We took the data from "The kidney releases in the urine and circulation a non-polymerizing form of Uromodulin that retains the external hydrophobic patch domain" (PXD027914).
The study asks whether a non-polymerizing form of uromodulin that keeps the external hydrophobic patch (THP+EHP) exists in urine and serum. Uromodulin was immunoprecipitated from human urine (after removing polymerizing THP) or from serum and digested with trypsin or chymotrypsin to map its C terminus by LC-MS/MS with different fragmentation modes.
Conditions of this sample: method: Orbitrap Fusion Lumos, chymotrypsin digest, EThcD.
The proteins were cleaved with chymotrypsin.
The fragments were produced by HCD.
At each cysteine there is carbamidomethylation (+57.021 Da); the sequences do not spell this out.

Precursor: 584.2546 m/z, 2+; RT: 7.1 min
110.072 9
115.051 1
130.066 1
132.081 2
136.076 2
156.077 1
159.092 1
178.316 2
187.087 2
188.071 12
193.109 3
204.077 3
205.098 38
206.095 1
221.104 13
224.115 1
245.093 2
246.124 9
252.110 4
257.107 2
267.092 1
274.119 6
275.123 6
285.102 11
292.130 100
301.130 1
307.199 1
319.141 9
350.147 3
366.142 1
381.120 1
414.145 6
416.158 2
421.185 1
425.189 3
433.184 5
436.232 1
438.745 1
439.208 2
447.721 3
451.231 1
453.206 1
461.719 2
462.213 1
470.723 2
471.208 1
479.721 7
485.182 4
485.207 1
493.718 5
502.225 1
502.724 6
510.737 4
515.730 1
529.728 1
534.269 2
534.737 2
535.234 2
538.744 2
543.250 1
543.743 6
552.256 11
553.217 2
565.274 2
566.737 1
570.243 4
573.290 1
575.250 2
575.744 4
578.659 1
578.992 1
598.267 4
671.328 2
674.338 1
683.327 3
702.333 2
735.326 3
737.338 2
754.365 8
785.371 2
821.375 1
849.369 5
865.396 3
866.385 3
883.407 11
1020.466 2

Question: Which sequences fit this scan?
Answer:
- M(ox)HEALHNHY	99%

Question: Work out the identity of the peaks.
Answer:
| m/z | ion |
|---|---|
| 110.072 | immonium H |
| 136.076 | immonium Y |
| 221.104 | b2-CH4SO |
| 257.107 | a2 |
| 267.092 | b2-H2O |
| 285.102 | b2 |
| 301.130 | y2-H2O |
| 319.141 | y2 |
| 350.147 | b3-CH4SO |
| 414.145 | b3 |
| 416.158 | y3-NH3 |
| 421.185 | b4-CH4SO |
| 425.189 | b7^2 |
| 433.184 | y3 |
| 436.232 | internal ALHN |
| 451.231 | internal HEAL |
| 485.182 | b4 |
| 485.207 | b8-NH3^2 |
| 493.718 | b8^2 |
| 502.225 | y8-NH3^2 |
| 510.737 | y8^2 |
| 534.269 | b5-CH4SO |
| 552.256 | prec-CH4SO^2 |
| 553.217 | y4-NH3 |
| 570.243 | y4 |
| 575.250 | prec-H2O^2 |
| 575.744 | prec-NH3^2 |
| 598.267 | b5 |
| 671.328 | b6-CH4SO |
| 683.327 | y5 |
| 735.326 | b6 |
| 737.338 | y6-NH3 |
| 754.365 | y6 |
| 785.371 | b7-CH4SO |
| 821.375 | a7 |
| 849.369 | b7 |
| 865.396 | y7-H2O |
| 866.385 | y7-NH3 |
| 883.407 | y7 |
| 1020.466 | y8 |